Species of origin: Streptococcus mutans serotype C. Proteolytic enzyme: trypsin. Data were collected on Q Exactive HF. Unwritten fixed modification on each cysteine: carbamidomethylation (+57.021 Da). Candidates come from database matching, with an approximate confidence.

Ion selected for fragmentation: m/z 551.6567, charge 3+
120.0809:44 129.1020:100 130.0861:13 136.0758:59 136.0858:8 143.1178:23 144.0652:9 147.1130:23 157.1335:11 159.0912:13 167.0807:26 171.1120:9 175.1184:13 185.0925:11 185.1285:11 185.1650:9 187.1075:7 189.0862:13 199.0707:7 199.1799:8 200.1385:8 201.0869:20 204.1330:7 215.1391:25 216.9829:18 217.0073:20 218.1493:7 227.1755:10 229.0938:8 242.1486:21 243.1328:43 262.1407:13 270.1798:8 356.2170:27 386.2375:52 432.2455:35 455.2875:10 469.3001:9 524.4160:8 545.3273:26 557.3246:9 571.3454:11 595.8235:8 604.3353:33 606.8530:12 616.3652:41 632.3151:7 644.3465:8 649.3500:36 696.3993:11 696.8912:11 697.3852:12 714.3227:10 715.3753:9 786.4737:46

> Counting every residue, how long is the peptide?
16 residues.

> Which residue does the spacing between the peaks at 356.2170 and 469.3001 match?
The peaks are 113.0831 apart, matching leucine or isoleucine (L/I) with residue mass 113.0841.

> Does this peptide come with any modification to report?
No reportable modification.

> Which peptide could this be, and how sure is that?
1) IELLVNNAGLALGLDK (prob. 99%)

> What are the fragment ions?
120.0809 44 ?
129.1020 100 y1-H2O
130.0861 13 y1-NH3
136.0758 59 ?
136.0858 8 ?
143.1178 23 ?
144.0652 9 ?
147.1130 23 y1
157.1335 11 ?
159.0912 13 ?
167.0807 26 ?
171.1120 9 ?
175.1184 13 ?
185.0925 11 ?
185.1285 11 ?
185.1650 9 ?
187.1075 7 ?
189.0862 13 ?
199.0707 7 ?
199.1799 8 ?
200.1385 8 ?
201.0869 20 ?
204.1330 7 ?
215.1391 25 a2
216.9829 18 ?
217.0073 20 ?
218.1493 7 ?
227.1755 10 ?
229.0938 8 ?
242.1486 21 internal AGL
243.1328 43 b2
262.1407 13 y2
270.1798 8 ?
356.2170 27 b3
386.2375 52 ?
432.2455 35 y4
455.2875 10 internal ELLV
469.3001 9 b4
524.4160 8 ?
545.3273 26 y5
557.3246 9 ?
571.3454 11 ?
595.8235 8 ?
604.3353 33 ?
606.8530 12 ?
616.3652 41 y6
632.3151 7 ?
644.3465 8 ?
649.3500 36 ?
696.3993 11 ?
696.8912 11 ?
697.3852 12 ?
714.3227 10 ?
715.3753 9 ?
786.4737 46 y8

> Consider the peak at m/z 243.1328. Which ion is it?
Ion b2 is the peak at m/z 243.1328: the first 2 residues (IE), charge 1+.

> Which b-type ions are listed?
b2, b3 and b4.